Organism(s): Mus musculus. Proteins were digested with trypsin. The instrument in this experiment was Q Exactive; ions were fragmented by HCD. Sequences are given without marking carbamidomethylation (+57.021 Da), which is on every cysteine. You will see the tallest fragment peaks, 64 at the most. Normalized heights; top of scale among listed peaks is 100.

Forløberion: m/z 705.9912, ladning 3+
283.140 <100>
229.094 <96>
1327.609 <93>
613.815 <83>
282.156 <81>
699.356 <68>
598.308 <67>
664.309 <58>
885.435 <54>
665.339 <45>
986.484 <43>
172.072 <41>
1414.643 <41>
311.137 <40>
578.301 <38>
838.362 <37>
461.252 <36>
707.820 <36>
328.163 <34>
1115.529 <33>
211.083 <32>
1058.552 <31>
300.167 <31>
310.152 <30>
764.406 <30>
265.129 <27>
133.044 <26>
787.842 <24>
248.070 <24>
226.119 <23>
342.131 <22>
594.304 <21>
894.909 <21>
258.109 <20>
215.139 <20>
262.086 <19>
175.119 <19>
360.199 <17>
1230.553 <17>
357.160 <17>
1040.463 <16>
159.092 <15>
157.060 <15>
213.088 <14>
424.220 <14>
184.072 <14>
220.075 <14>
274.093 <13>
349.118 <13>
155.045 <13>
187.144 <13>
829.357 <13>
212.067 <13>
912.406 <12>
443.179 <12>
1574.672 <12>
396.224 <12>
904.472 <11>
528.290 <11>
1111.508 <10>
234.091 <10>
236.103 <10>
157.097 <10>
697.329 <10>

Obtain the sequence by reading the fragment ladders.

Charge 3+ and m/z 705.9912 put the neutral mass of the precursor at 2114.952 Da.

y-ion ladder, read starting at the C-terminus, from H2O plus a proton (19.018):
y1 175.119: +156.101 = R
y3 360.199: +185.080 = a gap that could be A + N, or G + Q
y4 461.252: +101.053 = T
y5 598.308: +137.056 = H
y6 699.356: +101.048 = T
y7 885.435: +186.079 = W
y8 986.484: +101.049 = T
y9 1115.529: +129.045 = E
y10 1230.553: +115.024 = D
y11 1327.609: +97.056 = P
y12 1414.643: +87.034 = S
y13 1574.672: +160.029 = C(+57.02)
Delta (MH+ - last y): 541.29 = an unread stretch

b fragments, read from the N-terminus, starting with one proton (1.007):
b2 172.072: +171.065 = a gap that could be G + N
b3 229.094: +57.022 = G
b4 328.163: +99.069 = V

Between the cleavages of b 328.163 and y 1574.672, by the precursor mass: 214.13 = a gap that could be L/I + T

Putting the steps together: [gap 171.065]GV[gap 214.13]CSPDETWTHT[gap 185.080]R. This is not a full sequence.

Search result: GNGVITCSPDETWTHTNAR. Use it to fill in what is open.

171.065: GN, 171.064 by calculation
214.13: IT, 214.132 by calculation
185.080: NA, 185.080 by calculation
Whole peptide: calculated 2114.944 Da, measured 2114.952.

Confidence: firm
Peak labels: 133.044 immonium C(cam) | 155.045 b2-NH3 | 157.097 internal-GV | 159.092 immonium W | 172.072 b2 | 175.119 y1 | 187.144 internal-IT-CO | 211.083 b3-H2O | 212.067 b3-NH3 | 213.088 internal-PD | 215.139 internal-IT | 220.075 internal-CS-CO | 229.094 b3 | 234.091 internal-TC-CO | 248.070 internal-CS | 262.086 internal-TC | 300.167 a4 | 310.152 b4-H2O | 311.137 b4-NH3 | 328.163 b4 | 342.131 internal-PDE | 349.118 internal-TCS | 360.199 y3 | 424.220 b5-NH3 | 443.179 internal-PDET | 461.252 y4 | 598.308 y5 | 664.309 y11++ | 699.356 y6 | 707.820 y12++ | 787.842 y13++ | 829.357 y14-H2O++ | 838.362 y14++ | 885.435 y7 | 894.909 y15++ | 986.484 y8 | 1115.529 y9 | 1230.553 y10 | 1327.609 y11 | 1414.643 y12 | 1574.672 y13